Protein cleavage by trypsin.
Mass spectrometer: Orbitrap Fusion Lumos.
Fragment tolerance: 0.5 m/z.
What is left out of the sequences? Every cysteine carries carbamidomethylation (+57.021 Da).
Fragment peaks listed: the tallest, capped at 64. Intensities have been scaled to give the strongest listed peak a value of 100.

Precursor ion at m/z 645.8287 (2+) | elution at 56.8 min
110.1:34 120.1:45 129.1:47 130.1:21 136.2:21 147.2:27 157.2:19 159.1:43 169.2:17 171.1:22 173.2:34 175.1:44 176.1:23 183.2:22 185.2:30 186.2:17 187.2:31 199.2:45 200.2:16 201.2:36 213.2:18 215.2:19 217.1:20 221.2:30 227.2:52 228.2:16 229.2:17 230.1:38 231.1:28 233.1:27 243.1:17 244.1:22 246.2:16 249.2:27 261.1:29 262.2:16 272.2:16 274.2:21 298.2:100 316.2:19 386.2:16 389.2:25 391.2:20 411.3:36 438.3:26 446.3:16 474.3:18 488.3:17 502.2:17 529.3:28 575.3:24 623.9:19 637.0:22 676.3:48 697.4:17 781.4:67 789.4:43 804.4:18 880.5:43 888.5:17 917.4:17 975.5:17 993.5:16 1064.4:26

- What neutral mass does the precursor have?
  The calculation (m/z − 1.00728) × 2 returns 1289.643 Da.

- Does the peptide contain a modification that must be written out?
  None to report.

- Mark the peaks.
  imm H 110.1 | imm F 120.1 | y1-H2O 129.1 | y1 147.2 | imm W 159.1 | a2 173.2 | b2-H2O 183.2 | b2 201.2 | y3-NH3 274.2 | b3-H2O 298.2 | b3 316.2 | y4 438.3 | a4 474.3 | y8 2+ 488.3 | b4 502.2 | y5 575.3 | precursor-H2O 2+ 637.0 | y6 676.3 | y7 789.4 | y8 975.5

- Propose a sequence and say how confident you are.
  LSDWITHFSGK
Confidence: very high, 99%
Alternatives: none in contention

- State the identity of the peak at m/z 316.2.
  m/z 316.2 is identified as b3, representing the first 3 residues (LSD), charge 1+.

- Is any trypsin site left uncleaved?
  It has none.

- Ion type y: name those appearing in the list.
  y1, y4, y5, y6, y7 and y8.